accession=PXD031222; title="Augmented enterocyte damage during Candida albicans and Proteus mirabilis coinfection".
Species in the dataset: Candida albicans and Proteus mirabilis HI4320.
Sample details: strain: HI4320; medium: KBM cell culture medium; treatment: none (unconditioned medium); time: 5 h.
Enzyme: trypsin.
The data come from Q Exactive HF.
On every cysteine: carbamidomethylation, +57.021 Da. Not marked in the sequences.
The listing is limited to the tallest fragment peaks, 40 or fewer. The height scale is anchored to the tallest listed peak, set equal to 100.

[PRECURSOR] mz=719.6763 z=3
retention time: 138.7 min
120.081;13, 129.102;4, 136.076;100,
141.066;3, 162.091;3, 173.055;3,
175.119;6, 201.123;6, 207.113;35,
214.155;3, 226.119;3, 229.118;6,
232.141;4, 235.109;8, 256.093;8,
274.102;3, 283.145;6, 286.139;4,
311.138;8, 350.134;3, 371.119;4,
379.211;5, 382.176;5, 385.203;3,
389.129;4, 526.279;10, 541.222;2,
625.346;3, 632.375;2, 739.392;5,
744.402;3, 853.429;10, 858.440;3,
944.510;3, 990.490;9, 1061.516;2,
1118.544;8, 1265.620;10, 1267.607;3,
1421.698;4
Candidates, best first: {"YADGTDLGVFGAHNNVFFGR": "99%"}
Elemental formula: C98H137N27O29
Taxon: Proteus mirabilis
Measured neutral mass: 2156.007 Da
Specificity: one end was not made by the enzyme
Order not shown by the fragments: Y1-A2, G4-L7, G8-V9
Explained peaks:
imm F	120.081
imm Y	136.076
int DG	173.055
y1	175.119
int DL-CO	201.123
a2	207.113
int DL	229.118
y2	232.141
b2	235.109
int DGT-H2O	256.093
int DGT	274.102
int DLG	286.139
b3	350.134
y3	379.211
int DGTD	389.129
y4	526.279
y5	625.346
y6	739.392
y7	853.429
y8	990.490
y9	1061.516
y10	1118.544
y11	1265.620
y13	1421.698